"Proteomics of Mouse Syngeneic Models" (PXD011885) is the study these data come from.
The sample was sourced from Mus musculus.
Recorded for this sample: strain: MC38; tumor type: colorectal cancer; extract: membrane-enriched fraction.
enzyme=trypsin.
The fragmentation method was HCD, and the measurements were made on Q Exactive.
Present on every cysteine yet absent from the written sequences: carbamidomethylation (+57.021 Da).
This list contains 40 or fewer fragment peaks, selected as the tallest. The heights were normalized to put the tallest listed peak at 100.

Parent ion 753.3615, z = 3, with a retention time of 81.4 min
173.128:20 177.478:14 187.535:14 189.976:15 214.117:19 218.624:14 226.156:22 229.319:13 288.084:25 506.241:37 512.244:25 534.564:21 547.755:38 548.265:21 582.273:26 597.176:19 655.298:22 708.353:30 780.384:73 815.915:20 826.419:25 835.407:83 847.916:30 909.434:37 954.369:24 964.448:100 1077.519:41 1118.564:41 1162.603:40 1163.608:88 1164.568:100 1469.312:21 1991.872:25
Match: DGDPKPAVENASLEDLTTEEK (confidence 0.90)
Mods: none; Precursor error: +1.3 ppm; Intensity explained: 53%; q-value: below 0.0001; From protein: Telomere-associated protein RIF1 (Rif1, Q6PR54); Position in protein: 1340-1360; Neutral mass: 2257.063 Da; Residues whose order the peaks leave open: D1-D3, P4-V8, D15-T17, T18-K21
Matched peaks: 506.241: y4; 835.407: y7 +DLT; 964.448: y8 +E; 1077.519: y9 +L; 1164.568: y10 +S; 288.084: b3 +DGD; 780.384: b8; 909.434: b9 +E; 512.244: b10++ +N; 547.755: b11++ +A; 582.273: b12-H2O++; 226.156: PK internal